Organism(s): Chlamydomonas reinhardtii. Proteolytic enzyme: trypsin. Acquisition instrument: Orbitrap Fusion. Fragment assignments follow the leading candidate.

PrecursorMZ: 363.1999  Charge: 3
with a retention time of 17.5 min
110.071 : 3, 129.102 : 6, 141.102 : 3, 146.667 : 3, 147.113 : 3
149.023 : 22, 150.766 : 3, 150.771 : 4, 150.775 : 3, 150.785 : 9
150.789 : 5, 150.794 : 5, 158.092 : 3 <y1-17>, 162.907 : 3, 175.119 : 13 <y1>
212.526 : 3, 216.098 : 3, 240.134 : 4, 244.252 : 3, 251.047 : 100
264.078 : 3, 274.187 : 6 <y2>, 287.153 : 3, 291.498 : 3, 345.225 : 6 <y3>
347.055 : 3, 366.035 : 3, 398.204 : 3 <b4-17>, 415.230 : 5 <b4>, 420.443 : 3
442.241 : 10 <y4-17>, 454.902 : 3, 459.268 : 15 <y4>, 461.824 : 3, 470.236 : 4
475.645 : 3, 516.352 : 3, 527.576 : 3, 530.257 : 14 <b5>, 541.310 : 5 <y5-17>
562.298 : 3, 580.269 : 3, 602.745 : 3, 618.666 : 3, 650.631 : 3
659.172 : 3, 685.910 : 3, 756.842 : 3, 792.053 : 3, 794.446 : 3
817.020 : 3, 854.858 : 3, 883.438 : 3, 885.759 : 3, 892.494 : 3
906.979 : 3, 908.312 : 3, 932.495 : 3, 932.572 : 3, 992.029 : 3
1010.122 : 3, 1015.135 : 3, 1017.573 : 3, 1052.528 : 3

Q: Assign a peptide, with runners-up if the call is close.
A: KTNADVNAVR, very strong, 99%

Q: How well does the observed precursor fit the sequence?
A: The error is -0.3 ppm, given a calculated m/z of 363.2000.